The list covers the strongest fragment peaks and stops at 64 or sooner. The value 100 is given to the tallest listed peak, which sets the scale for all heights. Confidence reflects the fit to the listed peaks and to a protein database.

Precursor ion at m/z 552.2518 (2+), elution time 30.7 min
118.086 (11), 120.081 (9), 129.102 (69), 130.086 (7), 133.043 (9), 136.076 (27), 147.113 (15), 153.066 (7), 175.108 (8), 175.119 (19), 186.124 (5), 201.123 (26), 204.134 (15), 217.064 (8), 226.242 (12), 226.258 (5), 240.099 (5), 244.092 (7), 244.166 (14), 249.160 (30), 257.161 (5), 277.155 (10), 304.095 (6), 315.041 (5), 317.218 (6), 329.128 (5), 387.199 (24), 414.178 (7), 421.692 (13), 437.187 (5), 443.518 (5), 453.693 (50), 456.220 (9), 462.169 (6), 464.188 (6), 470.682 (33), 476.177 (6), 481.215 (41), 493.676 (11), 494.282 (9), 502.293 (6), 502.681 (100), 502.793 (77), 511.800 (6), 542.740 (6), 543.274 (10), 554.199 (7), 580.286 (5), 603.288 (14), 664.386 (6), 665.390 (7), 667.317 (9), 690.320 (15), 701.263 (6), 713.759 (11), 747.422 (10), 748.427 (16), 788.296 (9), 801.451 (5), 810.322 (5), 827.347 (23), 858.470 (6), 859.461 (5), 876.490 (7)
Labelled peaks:
| m/z | ion |
|---|---|
| 481.215 | y(4) |
| 580.286 | y(5) |
| 667.317 | y(6) |
| 827.347 | y(7) |
| 414.178 | y(7)²⁺ |
| 277.155 | b(2) |
| 437.187 | b(3) |
| 464.188 | y(4)-NH3 |
| 810.322 | y(7)-NH3 |
| 249.160 | a(2) |
| 133.043 | imm. C(cam) |
| 136.076 | imm. Y |
Top hit: YLC[Carbamidomethyl]SVPNNH
Est. probability: 98%
Mods: carbamidomethylation on C3 | Formula: C47H70N14O15S | Calculated monoisotopic mass: 1102.4866 Da | Explained intensity: 19% | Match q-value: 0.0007 | Observed mass: 1102.489 Da | Residues whose order the peaks leave open: Y1-L2, P6-H9

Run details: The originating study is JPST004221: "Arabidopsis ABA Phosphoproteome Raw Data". This one is from Arabidopsis thaliana. The sample: strain: Col-0; genotype: wild type; material: shoot; treatment: abscisic acid (ABA); dose: 50 µM; time: 90 min; extract: phosphopeptide enrichment (HAMMOC). Enzyme used for proteolysis: trypsin. Fragment spectra were generated by HCD and measured on Q Exactive.